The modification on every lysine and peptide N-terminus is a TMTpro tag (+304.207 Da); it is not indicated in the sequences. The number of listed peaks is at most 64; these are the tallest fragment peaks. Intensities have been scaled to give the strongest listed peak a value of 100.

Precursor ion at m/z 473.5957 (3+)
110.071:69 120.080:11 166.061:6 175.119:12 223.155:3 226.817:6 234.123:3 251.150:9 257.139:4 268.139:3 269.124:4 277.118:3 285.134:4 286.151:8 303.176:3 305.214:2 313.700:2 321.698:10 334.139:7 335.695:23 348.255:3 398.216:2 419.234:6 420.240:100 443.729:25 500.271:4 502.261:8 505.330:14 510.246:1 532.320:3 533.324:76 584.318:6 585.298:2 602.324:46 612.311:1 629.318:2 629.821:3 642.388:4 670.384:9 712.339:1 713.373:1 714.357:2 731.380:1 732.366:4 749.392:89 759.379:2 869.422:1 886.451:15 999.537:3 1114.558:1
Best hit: DIHFEGLQR, probability 0.99
Theoretical neutral mass: 1417.7639 Da | Precursor error: +1.0 ppm | Explained intensity: 90% | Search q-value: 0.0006 | Stretches of unproven order: E5-G6
Assigned peaks:
  175.12 y1
  303.18 y2
  602.32 y5
  749.39 y6
  886.45 y7
  443.73 y7(2+)
  999.54 y8
  500.27 y8(2+)
  420.24 b1
  533.32 b2
  670.38 b3
  335.70 b3(2+)
  502.26 b6(2+)
  286.15 y2-NH3
  584.32 y5-H2O
  585.30 y5-NH3
  731.38 y6-H2O
  732.37 y6-NH3
  869.42 y7-NH3
  505.33 a2
  642.39 a3
  223.16 internal-IH-CO
  251.15 internal-IH
  257.14 internal-HF-CO
  277.12 internal-FE
  285.13 internal-HF
  334.14 internal-FEG
  398.22 internal-IHF
  110.07 imm H
  120.08 imm F
  305.21 tag ion

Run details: enzyme=trypsin. Instrument for these spectra: Orbitrap Fusion Lumos.